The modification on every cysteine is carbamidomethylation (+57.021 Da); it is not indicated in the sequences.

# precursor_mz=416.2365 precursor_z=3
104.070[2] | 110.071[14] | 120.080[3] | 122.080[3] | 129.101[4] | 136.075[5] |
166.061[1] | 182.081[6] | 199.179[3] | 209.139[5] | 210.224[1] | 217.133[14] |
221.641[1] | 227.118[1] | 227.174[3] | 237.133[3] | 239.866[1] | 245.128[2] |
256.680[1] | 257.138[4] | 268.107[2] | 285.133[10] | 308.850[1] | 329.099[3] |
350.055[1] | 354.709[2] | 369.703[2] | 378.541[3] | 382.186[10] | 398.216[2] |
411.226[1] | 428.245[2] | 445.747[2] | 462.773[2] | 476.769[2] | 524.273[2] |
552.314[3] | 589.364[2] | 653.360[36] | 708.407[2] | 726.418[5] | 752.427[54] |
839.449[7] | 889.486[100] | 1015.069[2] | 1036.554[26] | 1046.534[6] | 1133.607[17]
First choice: LPFHVTRTLY
Estimated confidence: very strong
Chemical formula: C60H91N15O14
Calculated monoisotopic mass: 1245.6870 Da
Residues the ladder does not order: R7-T8
Ions assigned: 182.08: y1+ +Y; 552.31: y4+ +RTL; 653.36: y5+ +T; 752.43: y6+ +V; 889.49: y7+ +H; 1036.55: y8+ +F; 1133.61: y9+ +P; 378.54: y9+++; 476.77: b8++; 209.14: int(HV-CO); 217.13: int(PF-CO); 237.13: int(HV); 245.13: int(PF); 257.14: int(FH-CO); 285.13: int(FH); 382.19: int(PFH); 110.07: H immonium; 120.08: F immonium; 136.08: Y immonium

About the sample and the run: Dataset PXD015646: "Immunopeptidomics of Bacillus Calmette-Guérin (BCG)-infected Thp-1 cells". Experimental condition: organism: Homo sapiens infected with Mycobacterium bovis BCG; strain: THP-1; material: macrophage-like cells (PMA-differentiated); treatment: infection with BCG-GFP; extract: HLA class I-bound peptides (W6/32 immunoprecipitation); fraction: pooled odd HPLC fractions. Protease treatment was omitted before the peptides were measured. These spectra were measured on Orbitrap Fusion Lumos.